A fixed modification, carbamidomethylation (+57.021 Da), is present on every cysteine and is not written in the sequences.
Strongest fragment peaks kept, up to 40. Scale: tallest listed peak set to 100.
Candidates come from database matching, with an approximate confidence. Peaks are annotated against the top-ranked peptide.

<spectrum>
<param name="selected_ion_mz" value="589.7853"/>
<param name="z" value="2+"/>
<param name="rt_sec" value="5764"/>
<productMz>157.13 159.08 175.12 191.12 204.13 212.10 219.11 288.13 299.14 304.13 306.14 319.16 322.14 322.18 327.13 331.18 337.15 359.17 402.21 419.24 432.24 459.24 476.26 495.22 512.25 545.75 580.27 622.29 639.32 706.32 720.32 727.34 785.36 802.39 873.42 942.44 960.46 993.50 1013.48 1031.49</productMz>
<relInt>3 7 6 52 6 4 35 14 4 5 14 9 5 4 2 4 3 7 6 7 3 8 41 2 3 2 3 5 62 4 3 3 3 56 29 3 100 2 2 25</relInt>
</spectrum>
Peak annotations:
175.12  y(1)+
419.24  y(3)+
476.26  y(4)+
639.32  y(5)+
802.39  y(6)+
873.42  y(7)+
960.46  y(8)+
1031.49  y(9)+
219.11  b(2)+
306.14  b(3)+
402.21  y(3)-NH3+
459.24  y(4)-NH3+
622.29  y(5)-NH3+
785.36  y(6)-NH3+
942.44  y(8)-H2O+
1013.48  y(9)-H2O+
288.13  b(3)-H2O+
359.17  b(4)-H2O+
191.12  a(2)+
159.08  AS internal
299.14  YY-CO internal
304.13  SAY-H2O internal
322.14  SAY internal
327.13  YY internal
Likeliest peptide: FASAYYGPFR, probability 99%
PTMs: none
Elemental formula: C58H75N13O14
Bonds covered: 8 of 9
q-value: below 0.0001
Protein's organism: Aquifex aeolicus
Measured neutral mass: 1177.556 Da
Order taken from the database: P8-F9

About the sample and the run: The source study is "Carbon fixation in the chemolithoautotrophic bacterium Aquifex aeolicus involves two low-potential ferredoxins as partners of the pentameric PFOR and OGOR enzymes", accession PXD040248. Sample organism: Aquifex aeolicus. Recorded for this sample: strain: VF5; material: cells; medium: SME mineral medium with H2/CO2 and thiosulfate; time: late exponential phase; extract: soluble fraction. Proteolytic enzyme: trypsin. Note that the data were acquired on Q Exactive with HCD fragmentation.